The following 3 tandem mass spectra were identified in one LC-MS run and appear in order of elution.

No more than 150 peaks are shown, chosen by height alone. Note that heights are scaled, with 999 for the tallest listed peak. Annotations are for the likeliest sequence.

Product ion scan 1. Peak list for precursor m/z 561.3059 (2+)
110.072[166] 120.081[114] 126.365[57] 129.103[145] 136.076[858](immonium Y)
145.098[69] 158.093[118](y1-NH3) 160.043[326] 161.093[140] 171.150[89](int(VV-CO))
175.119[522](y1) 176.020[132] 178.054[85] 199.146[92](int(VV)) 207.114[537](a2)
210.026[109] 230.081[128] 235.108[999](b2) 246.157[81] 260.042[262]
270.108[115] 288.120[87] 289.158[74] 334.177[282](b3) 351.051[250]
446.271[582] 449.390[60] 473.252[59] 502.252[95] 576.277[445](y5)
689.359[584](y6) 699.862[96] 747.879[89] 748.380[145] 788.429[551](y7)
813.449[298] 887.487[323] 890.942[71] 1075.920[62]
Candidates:
#1 YAVVISQEGR, probability 90%
Modifications: none

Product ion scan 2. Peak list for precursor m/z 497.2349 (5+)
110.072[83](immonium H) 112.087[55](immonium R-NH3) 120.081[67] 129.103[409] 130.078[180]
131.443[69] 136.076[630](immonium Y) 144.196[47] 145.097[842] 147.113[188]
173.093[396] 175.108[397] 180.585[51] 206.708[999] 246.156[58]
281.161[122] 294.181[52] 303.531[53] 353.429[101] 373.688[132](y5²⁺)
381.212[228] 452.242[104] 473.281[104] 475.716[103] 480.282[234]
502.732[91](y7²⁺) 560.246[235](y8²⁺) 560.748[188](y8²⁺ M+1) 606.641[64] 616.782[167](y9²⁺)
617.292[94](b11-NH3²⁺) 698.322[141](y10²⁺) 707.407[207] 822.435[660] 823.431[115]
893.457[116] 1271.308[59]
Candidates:
#1 KNPSTPMMTVYLDEEHRYDR, probability 90%
Modifications: none | Species: Pyrococcus furiosus

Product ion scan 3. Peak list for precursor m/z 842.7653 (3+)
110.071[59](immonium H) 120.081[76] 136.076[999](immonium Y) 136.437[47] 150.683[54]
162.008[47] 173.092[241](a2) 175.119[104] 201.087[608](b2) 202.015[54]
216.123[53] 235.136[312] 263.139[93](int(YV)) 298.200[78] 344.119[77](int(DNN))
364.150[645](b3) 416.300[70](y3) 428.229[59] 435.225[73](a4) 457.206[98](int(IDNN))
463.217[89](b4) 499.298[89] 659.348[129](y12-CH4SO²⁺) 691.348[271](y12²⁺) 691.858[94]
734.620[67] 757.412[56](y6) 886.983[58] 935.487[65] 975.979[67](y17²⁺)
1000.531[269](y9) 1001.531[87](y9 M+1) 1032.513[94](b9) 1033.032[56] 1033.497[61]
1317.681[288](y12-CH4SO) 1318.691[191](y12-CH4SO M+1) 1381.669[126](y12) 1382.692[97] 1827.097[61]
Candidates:
#1 AEYVIDNNLLPHM(ox)GVSPEDRIK, probability 90%
Modifications: oxidation on M13 | Species: Pyrococcus furiosus

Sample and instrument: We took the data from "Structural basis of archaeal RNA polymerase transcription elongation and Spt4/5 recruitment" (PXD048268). Biological source: Pyrococcus furiosus. His-tag pulldown on MagneHis beads from lysed cells, acetone precipitation, SDS-PAGE with 23 gel slices, in-gel trypsin digestion, C18 nanoLC, Q Exactive HF DDA Top30; Mascot-merged results per lane. Conditions of this sample: material: His-tag affinity eluate from cell lysate; genotype: His-tagged rpoD (RNA polymerase subunit D); treatment: pulldown bait: His-tagged RNA polymerase; time: 12 hours growth; medium: half-strength SME with yeast extract, peptone, pyruvate; setting: 95 °C, anaerobic. Protein digestion was performed with trypsin. The instrument in this experiment was Q Exactive HF.